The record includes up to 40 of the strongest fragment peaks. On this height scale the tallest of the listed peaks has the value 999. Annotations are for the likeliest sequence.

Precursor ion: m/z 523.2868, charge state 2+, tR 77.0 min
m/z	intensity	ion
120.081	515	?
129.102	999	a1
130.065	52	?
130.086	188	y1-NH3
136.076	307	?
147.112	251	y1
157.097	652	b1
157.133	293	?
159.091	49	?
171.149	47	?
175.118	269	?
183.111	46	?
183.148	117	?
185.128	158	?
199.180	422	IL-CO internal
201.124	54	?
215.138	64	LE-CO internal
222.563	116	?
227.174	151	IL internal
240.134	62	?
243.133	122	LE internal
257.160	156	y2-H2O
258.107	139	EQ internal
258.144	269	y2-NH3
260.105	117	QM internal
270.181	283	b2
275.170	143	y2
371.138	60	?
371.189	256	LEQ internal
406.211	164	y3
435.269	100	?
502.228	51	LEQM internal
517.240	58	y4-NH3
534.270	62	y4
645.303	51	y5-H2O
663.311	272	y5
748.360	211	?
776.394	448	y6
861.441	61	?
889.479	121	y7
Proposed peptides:
1. [Carbamyl]-LILEQMQK: 90%
Modified residues: carbamylation on the N-terminus | Theoretical neutral mass: 1044.5638 Da | Error: -4.5 ppm | Intensity explained: 68% | Bonds covered: 7 of 7 | Protein: Stress-induced-phosphoprotein 1 (Stip1, Q60864) | Taxon: Mus musculus | Measured neutral mass: 1044.559 Da | Residues the ladder does not order: none

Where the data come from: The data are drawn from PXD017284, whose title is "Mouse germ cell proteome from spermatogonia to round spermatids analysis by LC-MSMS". organism=Mus musculus. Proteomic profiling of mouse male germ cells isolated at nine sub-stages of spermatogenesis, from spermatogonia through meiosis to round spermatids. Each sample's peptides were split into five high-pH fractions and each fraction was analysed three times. Sample conditions: material: male germ cells; fraction: fraction 3. Enzyme used for proteolysis: trypsin. Which instrument and fragmentation? Q Exactive HF and HCD.